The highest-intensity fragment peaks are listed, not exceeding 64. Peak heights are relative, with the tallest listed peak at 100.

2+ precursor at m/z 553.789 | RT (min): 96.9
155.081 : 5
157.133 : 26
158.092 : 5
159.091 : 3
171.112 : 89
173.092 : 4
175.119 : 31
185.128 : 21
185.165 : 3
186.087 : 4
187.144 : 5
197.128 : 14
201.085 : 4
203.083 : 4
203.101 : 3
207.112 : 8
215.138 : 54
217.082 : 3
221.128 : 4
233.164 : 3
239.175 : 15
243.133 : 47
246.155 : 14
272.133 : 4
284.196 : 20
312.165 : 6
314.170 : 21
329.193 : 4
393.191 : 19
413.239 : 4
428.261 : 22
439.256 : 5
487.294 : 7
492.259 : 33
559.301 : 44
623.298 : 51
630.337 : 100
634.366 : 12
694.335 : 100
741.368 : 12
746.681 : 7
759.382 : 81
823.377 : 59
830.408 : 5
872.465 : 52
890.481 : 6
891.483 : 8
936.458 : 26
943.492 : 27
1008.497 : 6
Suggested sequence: VALECM[+15.9949]VVAR
Est. probability: 0.98
Elemental formula: C46H83N13O14S2 | Calculated monoisotopic mass: 1105.5624 Da | Bond coverage: 5 of 9 | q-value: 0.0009 | Observed mass: 1105.563 Da | Residues the ladder does not order: V1-A2, C5-V8
Fragment matches: y1-NH3 = 158.092, b2 = 171.112, y1 = 175.119, y2 = 246.155, b3 = 284.196, int(ALE) = 314.170, b4 = 413.239, y6-CH4SO = 630.337, y6 = 694.335, y7-CH4SO = 759.382, y7 = 823.377, y8-CH4SO = 872.465, y8 = 936.458

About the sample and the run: Enzyme used for proteolysis: trypsin. The data come from Orbitrap Fusion.